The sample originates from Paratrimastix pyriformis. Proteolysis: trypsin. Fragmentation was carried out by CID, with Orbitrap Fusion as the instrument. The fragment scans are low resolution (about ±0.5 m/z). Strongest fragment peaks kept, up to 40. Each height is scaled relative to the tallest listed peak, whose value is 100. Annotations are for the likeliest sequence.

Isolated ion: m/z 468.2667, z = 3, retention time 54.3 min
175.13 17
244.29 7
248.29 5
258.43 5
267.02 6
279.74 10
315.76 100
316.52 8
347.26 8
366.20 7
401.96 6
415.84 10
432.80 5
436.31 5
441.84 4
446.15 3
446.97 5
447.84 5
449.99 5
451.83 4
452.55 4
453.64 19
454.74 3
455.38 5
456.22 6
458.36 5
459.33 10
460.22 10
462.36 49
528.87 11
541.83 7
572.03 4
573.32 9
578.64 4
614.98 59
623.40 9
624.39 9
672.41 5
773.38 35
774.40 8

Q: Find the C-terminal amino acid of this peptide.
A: The residue is arginine (R).

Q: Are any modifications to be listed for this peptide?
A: Yes, list a TMT 6/10/11-plex tag on the N-terminus.

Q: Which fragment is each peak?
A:
- y(1), 175.13
- y(3), 347.26
- y(4), 460.22
- y(5), 573.32
- y(6), 672.41
- y(7), 773.38
- b(3)^2, 315.76
- b(4)^2, 366.20
- b(5)^2, 415.84
- b(7)^2, 528.87
- b(9)^2, 614.98
- precursor-H2O^3, 462.36
- y(7) M+1, 774.40

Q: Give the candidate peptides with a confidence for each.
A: (tmt)-REDTVIIGDR
Match probability: 0.99
Lower-ranked matches: none in contention